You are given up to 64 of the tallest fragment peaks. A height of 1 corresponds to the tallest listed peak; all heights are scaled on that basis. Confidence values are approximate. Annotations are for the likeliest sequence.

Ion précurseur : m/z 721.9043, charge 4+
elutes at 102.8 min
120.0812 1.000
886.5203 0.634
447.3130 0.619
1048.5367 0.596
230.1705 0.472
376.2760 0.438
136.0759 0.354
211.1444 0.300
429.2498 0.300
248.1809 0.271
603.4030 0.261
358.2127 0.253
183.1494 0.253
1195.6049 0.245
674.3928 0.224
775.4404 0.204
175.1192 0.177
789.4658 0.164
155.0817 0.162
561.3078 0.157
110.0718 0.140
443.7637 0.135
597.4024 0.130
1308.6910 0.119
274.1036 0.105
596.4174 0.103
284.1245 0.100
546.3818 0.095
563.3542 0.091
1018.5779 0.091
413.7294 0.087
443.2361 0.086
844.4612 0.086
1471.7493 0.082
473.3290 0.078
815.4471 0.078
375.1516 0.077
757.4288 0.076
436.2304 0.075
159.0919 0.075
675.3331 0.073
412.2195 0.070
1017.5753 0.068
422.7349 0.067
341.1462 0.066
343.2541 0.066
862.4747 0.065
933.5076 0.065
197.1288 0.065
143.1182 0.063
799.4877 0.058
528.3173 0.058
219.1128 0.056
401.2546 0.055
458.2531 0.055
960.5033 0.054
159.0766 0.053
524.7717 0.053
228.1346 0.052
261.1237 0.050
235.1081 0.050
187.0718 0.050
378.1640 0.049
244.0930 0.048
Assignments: [(376.2760, "y1 +K[TMT6plex]"), (447.3130, "y2 +A"), (546.3818, "y3 +V"), (603.4030, "y4 +G"), (789.4658, "y6 +GE"), (886.5203, "y7 +P"), (443.7637, "y7++"), (561.3078, "b3 +[TMT6plex]-ETT"), (674.3928, "b4 +L"), (775.4404, "b5 +T"), (862.4747, "b6 +S"), (933.5076, "b7 +A"), (1048.5367, "b8 +D"), (1195.6049, "b9 +F"), (1308.6910, "b10 +I"), (1471.7493, "b11 +Y"), (358.2127, "y5-NH3++"), (757.4288, "b5-H2O"), (844.4612, "b6-H2O"), (155.0817, "PG internal"), (159.0766, "SA internal"), (183.1494, "PL-CO internal"), (187.0718, "AD internal"), (197.1288, "VP internal"), (211.1444, "PL internal"), (219.1128, "FA internal"), (228.1346, "GVA internal"), (244.0930, "GEG internal"), (261.1237, "YP internal"), (274.1036, "SAD internal"), (284.1245, "PGE internal"), (341.1462, "PGEG internal"), (375.1516, "TSAD internal"), (429.2498, "PLFA internal"), (528.3173, "PLFAV internal"), (120.0812, "immonium F"), (136.0759, "immonium Y"), (230.1705, "whole tag")]
Peptide candidates:
- [TMT6plex]-ETTLTSADFIYPLFAVPGEGVAK[TMT6plex] (confident)
PTMs: a TMT 6/10/11-plex tag on the N-terminus and a TMT 6/10/11-plex tag on K23
Theoretical neutral mass: 2883.5676 Da
Precursor error: +7.1 ppm
Residues whose order the peaks leave open: E1-T3, P12-V16, G18-E19

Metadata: The biological material was derived from Synechococcus elongatus PCC 7942 = FACHB-805. Sample details: strain: PCC 7942; method: TMT labelling, nanoLC-MS/MS Q Exactive HF-X, HCD DDA; mixed conditions: uninduced, 2 h induced, 4 h induced degron system (3 replicates each). Protease for the digest: trypsin.